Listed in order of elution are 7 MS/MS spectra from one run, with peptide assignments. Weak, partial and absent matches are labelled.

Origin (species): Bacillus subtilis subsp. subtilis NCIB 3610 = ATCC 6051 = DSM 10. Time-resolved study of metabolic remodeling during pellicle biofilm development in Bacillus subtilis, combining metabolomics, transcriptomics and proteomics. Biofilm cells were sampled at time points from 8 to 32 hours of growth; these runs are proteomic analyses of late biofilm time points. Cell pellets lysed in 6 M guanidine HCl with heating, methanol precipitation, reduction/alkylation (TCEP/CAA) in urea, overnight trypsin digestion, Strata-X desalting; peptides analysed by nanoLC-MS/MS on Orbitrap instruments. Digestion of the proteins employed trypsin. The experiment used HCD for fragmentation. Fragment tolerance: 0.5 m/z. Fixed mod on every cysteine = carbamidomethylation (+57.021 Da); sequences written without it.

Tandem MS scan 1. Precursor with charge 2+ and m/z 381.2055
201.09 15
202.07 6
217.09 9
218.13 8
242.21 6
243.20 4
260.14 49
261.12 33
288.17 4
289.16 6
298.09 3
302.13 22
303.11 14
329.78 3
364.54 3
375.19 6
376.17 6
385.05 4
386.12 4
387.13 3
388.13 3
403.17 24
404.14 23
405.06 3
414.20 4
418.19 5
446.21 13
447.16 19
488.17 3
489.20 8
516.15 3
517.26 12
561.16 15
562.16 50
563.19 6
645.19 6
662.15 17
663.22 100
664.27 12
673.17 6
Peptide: VTDADIK
Est. probability: 95%
Not ruled out: none close
Identified fragments:
201.09 15 b2
202.07 6 ?
217.09 9 ?
218.13 8 ?
242.21 6 y2-H2O
243.20 4 ?
260.14 49 y2
261.12 33 ?
288.17 4 a3
289.16 6 ?
298.09 3 b3-H2O
302.13 22 ?
303.11 14 ?
329.78 3 ?
364.54 3 ?
375.19 6 y3
376.17 6 ?
385.05 4 ?
386.12 4 ?
387.13 3 b4
388.13 3 ?
403.17 24 ?
404.14 23 ?
405.06 3 ?
414.20 4 ?
418.19 5 ?
446.21 13 y4
447.16 19 ?
488.17 3 ?
489.20 8 ?
516.15 3 ?
517.26 12 ?
561.16 15 y5
562.16 50 ?
563.19 6 ?
645.19 6 y6-NH3
662.15 17 y6
663.22 100 ?
664.27 12 ?
673.17 6 ?

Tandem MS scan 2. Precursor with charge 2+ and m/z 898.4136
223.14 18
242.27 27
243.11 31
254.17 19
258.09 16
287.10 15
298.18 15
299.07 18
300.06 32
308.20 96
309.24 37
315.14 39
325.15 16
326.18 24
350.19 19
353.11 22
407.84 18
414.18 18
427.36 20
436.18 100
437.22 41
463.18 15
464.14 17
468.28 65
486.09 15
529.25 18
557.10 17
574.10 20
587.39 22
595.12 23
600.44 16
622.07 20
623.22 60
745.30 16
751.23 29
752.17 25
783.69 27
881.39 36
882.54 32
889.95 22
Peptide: not identified

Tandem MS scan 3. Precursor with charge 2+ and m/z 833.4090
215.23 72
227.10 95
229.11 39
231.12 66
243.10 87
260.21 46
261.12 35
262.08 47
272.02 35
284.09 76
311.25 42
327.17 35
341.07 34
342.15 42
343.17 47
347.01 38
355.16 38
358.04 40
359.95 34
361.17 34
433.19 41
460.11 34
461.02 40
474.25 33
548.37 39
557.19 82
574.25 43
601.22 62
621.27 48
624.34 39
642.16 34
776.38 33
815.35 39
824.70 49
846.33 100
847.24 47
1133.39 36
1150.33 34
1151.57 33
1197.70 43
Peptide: NGEITEYGVDKVGER
Est. probability: 55%
Not ruled out: none close
Identified fragments:
215.23 72 ?
227.10 95 ?
229.11 39 ?
231.12 66 ?
243.10 87 ?
260.21 46 ?
261.12 35 ?
262.08 47 ?
272.02 35 ?
284.09 76 b3-NH3
311.25 42 ?
327.17 35 ?
341.07 34 ?
342.15 42 ?
343.17 47 ?
347.01 38 ?
355.16 38 ?
358.04 40 ?
359.95 34 ?
361.17 34 ?
433.19 41 ?
460.11 34 y4
461.02 40 ?
474.25 33 ?
548.37 39 ?
557.19 82 ?
574.25 43 ?
601.22 62 ?
621.27 48 ?
624.34 39 ?
642.16 34 ?
776.38 33 y14²⁺
815.35 39 ?
824.70 49 p-H2O²⁺
846.33 100 ?
847.24 47 ?
1133.39 36 ?
1150.33 34 ?
1151.57 33 y10
1197.70 43 ?

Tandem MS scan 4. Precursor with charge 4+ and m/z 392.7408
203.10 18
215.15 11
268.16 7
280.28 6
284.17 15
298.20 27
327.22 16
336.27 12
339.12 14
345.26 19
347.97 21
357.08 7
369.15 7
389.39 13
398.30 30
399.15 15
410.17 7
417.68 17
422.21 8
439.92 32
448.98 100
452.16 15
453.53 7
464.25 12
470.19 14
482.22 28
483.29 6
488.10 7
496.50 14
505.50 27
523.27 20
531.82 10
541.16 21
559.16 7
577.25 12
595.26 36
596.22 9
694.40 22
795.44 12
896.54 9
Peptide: unknown

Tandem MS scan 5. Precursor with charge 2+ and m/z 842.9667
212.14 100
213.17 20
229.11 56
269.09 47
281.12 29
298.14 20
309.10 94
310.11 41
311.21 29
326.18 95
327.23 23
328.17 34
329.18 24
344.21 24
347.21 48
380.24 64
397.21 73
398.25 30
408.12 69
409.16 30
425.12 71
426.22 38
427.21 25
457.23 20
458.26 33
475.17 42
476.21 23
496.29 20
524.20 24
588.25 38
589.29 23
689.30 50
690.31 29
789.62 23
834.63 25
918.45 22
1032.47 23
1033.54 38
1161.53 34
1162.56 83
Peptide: no confident match

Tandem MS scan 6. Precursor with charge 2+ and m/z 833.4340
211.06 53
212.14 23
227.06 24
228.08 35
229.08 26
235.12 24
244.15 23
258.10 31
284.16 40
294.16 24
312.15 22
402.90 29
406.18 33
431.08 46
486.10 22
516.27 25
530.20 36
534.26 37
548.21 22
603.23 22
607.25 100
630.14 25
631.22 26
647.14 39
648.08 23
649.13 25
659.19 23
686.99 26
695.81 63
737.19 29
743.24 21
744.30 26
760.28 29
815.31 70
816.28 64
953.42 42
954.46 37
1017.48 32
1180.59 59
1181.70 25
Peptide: SSTPIYEQIIQQMK
Est. probability: 98%
Not ruled out: none close
Identified fragments:
211.06 53 ?
212.14 23 ?
227.06 24 ?
228.08 35 ?
229.08 26 ?
235.12 24 ?
244.15 23 ?
258.10 31 b3-H2O
284.16 40 ?
294.16 24 ?
312.15 22 ?
402.90 29 ?
406.18 33 y3
431.08 46 ?
486.10 22 b5
516.27 25 y4-H2O
530.20 36 ?
534.26 37 y4
548.21 22 ?
603.23 22 ?
607.25 100 ?
630.14 25 ?
631.22 26 b6-H2O
647.14 39 y5 or y10²⁺
648.08 23 ?
649.13 25 b6
659.19 23 ?
686.99 26 y11-H2O²⁺
695.81 63 y11²⁺
737.19 29 ?
743.24 21 ?
744.30 26 ?
760.28 29 b7-H2O or y6
815.31 70 ?
816.28 64 ?
953.42 42 ?
954.46 37 ?
1017.48 32 y8
1180.59 59 y9
1181.70 25 y9 iso1

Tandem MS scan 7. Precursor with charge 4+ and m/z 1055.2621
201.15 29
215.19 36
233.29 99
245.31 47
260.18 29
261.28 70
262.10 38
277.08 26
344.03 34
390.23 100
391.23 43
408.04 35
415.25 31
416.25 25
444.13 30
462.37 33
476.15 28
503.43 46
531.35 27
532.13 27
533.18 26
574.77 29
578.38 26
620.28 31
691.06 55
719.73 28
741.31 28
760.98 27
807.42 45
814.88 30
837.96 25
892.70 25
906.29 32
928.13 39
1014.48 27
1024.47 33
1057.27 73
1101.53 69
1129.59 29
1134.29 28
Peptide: unknown